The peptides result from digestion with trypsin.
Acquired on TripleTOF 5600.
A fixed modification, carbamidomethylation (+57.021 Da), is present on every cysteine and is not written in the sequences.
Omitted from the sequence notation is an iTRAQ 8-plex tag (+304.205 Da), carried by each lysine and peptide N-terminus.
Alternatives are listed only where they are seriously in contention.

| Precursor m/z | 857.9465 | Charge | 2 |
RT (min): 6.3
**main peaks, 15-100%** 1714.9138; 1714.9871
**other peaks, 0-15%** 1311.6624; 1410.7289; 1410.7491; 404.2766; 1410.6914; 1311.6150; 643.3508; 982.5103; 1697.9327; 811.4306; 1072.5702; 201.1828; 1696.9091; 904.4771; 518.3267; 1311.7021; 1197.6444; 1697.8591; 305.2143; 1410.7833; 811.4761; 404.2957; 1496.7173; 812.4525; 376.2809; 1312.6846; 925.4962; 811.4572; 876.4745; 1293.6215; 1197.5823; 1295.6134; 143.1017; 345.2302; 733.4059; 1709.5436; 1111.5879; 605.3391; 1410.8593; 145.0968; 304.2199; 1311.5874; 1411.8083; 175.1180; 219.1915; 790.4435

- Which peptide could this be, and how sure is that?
  VNSQGNPAPNSLGR
Match probability: 99%

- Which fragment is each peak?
  y1 = 175.1180, cleaved tag = 305.2143, y3 = 345.2302, a1 = 376.2809, b1 = 404.2766, b2 = 518.3267, y6 = 643.3508, b4 = 733.4059, b5 = 790.4435, y8 = 811.4306, b6 = 904.4771, y9 = 925.4962, y10 = 982.5103, b8 = 1072.5702, y12 = 1197.5823, y13-H2O = 1293.6215, y13 = 1311.6624, p = 1714.9138

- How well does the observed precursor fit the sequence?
  With a calculated m/z of 857.9605, the error comes to -16.3 ppm.

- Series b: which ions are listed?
  b1, b2, b4, b5, b6 and b8.

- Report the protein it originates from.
  Legume lectin domain-containing protein (Ahy_B09g098981, A0A444XSK8), residues 70 to 83.